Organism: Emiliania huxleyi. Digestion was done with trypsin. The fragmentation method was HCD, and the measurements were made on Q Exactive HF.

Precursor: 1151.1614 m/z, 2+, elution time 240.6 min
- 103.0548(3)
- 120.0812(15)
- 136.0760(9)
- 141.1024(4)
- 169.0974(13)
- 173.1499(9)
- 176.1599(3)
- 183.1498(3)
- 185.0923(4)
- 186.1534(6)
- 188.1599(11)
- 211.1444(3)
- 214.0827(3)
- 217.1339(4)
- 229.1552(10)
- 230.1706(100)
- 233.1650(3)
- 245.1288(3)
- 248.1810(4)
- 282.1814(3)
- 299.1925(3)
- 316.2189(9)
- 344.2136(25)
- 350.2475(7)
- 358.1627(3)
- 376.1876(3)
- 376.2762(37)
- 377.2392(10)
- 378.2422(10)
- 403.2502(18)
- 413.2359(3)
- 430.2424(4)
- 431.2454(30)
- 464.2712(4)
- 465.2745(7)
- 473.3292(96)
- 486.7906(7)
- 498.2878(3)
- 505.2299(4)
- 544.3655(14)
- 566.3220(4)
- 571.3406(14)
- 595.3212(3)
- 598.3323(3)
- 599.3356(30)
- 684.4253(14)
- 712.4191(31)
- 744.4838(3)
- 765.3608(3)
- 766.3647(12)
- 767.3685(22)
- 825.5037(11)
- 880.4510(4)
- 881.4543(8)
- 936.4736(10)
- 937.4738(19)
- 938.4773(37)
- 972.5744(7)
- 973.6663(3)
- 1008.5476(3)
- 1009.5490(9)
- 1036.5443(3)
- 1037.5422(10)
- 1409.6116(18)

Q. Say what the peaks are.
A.
mz,ion
376.2762,y1 +K[TMT6plex]
473.3292,y2 +P
544.3655,y3 +A
744.4838,y5 +SI
344.2136,b1 +[TMT6plex]-N
431.2454,b2 +S
599.3356,b4 +PA
712.4191,b5 +I
825.5037,b6 +I
972.5744,b7 +F
413.2359,b2-18
316.2189,a1
403.2502,a2
571.3406,a4
684.4253,a5
141.1024,internal PA-28
169.0974,internal PA
185.0923,internal SP
282.1814,internal PAI
358.1627,internal IDE
376.1876,internal FID
505.2299,internal FIDE
120.0812,immonium F
230.1706,cleaved tag

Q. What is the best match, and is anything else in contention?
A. [TMT6plex]-NSPAIIFIDEIDSIAPK[TMT6plex]
ID confidence: 99%